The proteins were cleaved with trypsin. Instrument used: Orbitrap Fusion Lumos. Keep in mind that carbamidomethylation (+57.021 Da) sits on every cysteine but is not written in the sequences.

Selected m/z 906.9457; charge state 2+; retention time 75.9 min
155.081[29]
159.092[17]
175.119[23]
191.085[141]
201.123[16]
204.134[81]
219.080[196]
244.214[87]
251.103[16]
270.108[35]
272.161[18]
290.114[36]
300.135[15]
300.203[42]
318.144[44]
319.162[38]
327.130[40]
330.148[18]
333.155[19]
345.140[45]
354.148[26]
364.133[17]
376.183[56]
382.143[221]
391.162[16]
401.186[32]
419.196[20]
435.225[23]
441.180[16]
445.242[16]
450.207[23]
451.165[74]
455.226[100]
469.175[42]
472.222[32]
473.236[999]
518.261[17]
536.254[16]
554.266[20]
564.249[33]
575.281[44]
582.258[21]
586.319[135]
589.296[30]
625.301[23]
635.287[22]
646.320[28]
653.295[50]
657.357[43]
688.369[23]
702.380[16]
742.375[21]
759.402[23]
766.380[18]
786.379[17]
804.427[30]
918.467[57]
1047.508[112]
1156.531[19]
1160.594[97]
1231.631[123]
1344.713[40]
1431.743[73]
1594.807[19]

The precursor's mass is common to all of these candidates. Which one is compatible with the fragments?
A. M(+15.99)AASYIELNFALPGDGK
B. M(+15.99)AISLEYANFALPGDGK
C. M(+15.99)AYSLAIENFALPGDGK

Best fit: C
In terms of matched b and y ions, the counts are 14 for A, 12 for B and 21 for C.

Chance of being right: 0.99
Annotated peaks:
m/z 155.081: b_2-CH4SO
m/z 191.085: a_2
m/z 201.123: SL internal
m/z 204.134: y_2
m/z 219.080: b_2
m/z 251.103: YS internal
m/z 270.108: PGD internal
m/z 272.161: SLA internal
m/z 318.144: b_3-CH4SO
m/z 319.162: y_3
m/z 327.130: PGDG internal
m/z 333.155: NFA internal
m/z 354.148: a_3
m/z 364.133: b_3-H2O
m/z 376.183: y_4
m/z 382.143: b_3
m/z 391.162: ENF internal
m/z 435.225: AYSL internal
m/z 441.180: a_4
m/z 451.165: b_4-H2O
m/z 455.226: y_5-H2O
m/z 469.175: b_4
m/z 473.236: y_5
m/z 518.261: b_5-CH4SO
m/z 554.266: a_5
m/z 564.249: b_5-H2O
m/z 582.258: b_5
m/z 586.319: y_6
m/z 589.296: b_6-CH4SO
m/z 625.301: a_6
m/z 635.287: b_6-H2O
m/z 653.295: b_6
m/z 657.357: y_7
m/z 702.380: b_7-CH4SO
m/z 766.380: b_7
m/z 804.427: y_8
m/z 918.467: y_9
m/z 1047.508: y_10
m/z 1156.531: b_10
m/z 1160.594: y_11
m/z 1231.631: y_12
m/z 1344.713: y_13
m/z 1431.743: y_14
m/z 1594.807: y_15